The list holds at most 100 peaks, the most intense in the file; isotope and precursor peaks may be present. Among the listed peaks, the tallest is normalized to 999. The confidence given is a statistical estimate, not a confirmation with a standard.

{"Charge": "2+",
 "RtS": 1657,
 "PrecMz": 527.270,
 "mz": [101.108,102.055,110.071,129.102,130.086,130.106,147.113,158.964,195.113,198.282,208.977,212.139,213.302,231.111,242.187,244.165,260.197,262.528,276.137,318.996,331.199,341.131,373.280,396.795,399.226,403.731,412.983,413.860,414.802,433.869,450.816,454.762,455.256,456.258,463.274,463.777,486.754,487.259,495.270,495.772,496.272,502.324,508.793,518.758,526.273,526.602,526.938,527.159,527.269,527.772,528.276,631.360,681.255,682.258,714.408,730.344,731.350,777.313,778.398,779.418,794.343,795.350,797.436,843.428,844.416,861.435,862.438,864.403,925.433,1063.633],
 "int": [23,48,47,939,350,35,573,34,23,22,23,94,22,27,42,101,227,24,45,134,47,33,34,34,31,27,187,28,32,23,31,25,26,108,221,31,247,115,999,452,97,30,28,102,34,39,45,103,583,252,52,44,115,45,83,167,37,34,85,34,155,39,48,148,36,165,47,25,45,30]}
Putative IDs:
* KM[+15.9949]M[+15.9949]EEILK [0.99]
Modifications: oxidation on M2 and oxidation on M3; Calculated monoisotopic mass: 1052.5246 Da; Matched intensity: 74%; Cleavages seen: 7 of 7; Species: Felis catus
Peak identities:
- 101.108: a1
- 102.055: imm(E)
- 129.102: y1-H2O
- 130.086: y1-NH3
- 130.106: y1-H2O iso1
- 147.113: y1
- 212.139: b2-CH4SO
- 242.187: y2-H2O
- 260.197: y2
- 276.137: b2
- 341.131: b5++
- 373.280: y3
- 495.270: p-CH4SO++
- 495.772: p-CH4SO++ iso1
- 496.272: p-CH4SO++ iso2
- 502.324: y4
- 518.758: p-NH3++
- 527.269: p++
- 527.772: p++ iso1
- 528.276: p++ iso2
- 631.360: y5
- 681.255: b5
- 682.258: b5 iso1
- 730.344: b6-CH4SO
- 731.350: b6-CH4SO iso1
- 777.313: b6-NH3
- 778.398: y6
- 794.343: b6
- 795.350: b6 iso1
- 843.428: b7-CH4SO
- 861.435: y7-CH4SO
- 862.438: y7-CH4SO iso1
- 925.433: y7

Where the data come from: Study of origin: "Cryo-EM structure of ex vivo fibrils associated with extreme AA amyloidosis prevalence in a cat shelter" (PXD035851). Source organism: Felis catus. Sample conditions: strain: domestic short hair; material: kidney; health: AA amyloidosis with renal failure; setting: animal shelter. Proteolysis: trypsin. Tandem mass spectra were obtained on Q Exactive by means of HCD fragmentation.